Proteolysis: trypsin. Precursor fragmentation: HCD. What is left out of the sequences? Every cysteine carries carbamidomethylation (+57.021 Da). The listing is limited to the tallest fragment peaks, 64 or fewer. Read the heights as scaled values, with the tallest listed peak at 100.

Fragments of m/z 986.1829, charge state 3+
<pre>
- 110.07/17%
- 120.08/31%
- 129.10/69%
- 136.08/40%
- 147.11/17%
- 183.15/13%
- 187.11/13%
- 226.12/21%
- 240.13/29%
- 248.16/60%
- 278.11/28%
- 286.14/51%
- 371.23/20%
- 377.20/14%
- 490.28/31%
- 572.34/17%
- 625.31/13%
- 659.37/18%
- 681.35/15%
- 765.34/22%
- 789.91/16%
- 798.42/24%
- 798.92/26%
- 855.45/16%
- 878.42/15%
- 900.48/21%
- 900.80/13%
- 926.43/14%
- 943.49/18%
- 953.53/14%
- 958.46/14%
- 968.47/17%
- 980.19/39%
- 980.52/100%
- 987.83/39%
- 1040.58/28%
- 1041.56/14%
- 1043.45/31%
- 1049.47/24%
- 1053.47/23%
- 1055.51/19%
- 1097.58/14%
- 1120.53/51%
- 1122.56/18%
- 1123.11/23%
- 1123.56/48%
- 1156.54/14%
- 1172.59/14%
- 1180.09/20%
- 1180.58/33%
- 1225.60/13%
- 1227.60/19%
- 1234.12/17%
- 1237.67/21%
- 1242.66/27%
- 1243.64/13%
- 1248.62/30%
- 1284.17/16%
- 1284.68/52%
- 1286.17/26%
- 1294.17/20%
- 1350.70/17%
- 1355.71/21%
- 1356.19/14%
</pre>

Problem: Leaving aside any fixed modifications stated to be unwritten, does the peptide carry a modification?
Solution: No, there is none to report.

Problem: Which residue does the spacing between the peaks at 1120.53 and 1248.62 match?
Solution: The step is 128.09; lysine (K) has residue mass 128.09 and matches it.

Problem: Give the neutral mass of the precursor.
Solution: Result 2955.527 Da; calc: (m/z − 1.00728) × 3.

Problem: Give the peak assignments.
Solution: y1 +K (147.11) | y2 +T (248.16) | y3 +E (377.20) | y4 +L (490.28) | y6 +CD (765.34) | y7 +L (878.42) | y9 +NQ (1120.53) | y10 +K (1248.62) | y11^2 +I (681.35) | y18^2 (1123.56) | y19^2 +L (1180.09) | b3 +EKL (371.23) | b10 (1237.67) | b13^2 +QTE (798.42) | b20^2 (1234.12) | y1-H2O (129.10) | b2-H2O (240.13) | b13-NH3^2 (789.91) | b20-NH3^2 (1225.60) | p-H2O^3 (980.19) | p-NH3^3 (980.52) | Imm-H (110.07) | Imm-F (120.08) | b13^2 13C (798.92) | y19^2 13C (1180.58)

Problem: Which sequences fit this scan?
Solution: EKLNLLHEFLQTEIKNQLCDLETK
Est. probability: 99%